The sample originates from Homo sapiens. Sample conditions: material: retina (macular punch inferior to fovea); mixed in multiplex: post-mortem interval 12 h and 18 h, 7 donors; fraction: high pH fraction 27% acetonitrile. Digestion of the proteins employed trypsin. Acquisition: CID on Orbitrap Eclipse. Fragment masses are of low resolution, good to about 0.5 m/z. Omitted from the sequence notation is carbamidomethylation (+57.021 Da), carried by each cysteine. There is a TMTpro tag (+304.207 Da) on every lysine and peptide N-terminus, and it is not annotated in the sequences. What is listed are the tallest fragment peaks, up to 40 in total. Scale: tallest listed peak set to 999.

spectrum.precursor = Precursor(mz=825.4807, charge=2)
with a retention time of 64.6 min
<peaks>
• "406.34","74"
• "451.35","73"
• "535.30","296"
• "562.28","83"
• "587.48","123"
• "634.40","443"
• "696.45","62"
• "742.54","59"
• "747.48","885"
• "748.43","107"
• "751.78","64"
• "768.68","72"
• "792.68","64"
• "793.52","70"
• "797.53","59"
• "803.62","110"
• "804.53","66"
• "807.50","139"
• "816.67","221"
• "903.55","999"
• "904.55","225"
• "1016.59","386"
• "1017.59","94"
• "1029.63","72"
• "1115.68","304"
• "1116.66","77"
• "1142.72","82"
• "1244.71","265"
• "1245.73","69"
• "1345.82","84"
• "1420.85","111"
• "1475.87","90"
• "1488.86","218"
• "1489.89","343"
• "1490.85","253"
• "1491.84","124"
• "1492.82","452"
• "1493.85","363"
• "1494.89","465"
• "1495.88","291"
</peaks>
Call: TEVLPGQLGYLR
Conf.: 99%
Calculated monoisotopic mass: 1648.9473 Da | Error: -0.3 ppm | Matched intensity: 57% | Backbone bonds with an ion: 8 of 11 | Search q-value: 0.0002 | Source protein: Retinol-binding protein 3 (RBP3, P10745) | Protein positions: 736-747 | Taxon: Homo sapiens | Measured neutral mass: 1648.947 Da
Peak assignments: y3+ at 451.35; y8+ at 903.55; y9+ at 1016.59; y10+ at 1115.68; y11+ at 1244.71; b1+ at 406.34; b2+ at 535.30; b3+ at 634.40; b4+ at 747.48; b7+ at 1029.63; b8+ at 1142.72; b11+ at 1475.87; b10-NH3+ at 1345.82; p-H2O++ at 816.67; b4+ iso1 at 748.43; y8+ iso1 at 904.55; y9+ iso1 at 1017.59; y10+ iso1 at 1116.66; y11+ iso1 at 1245.73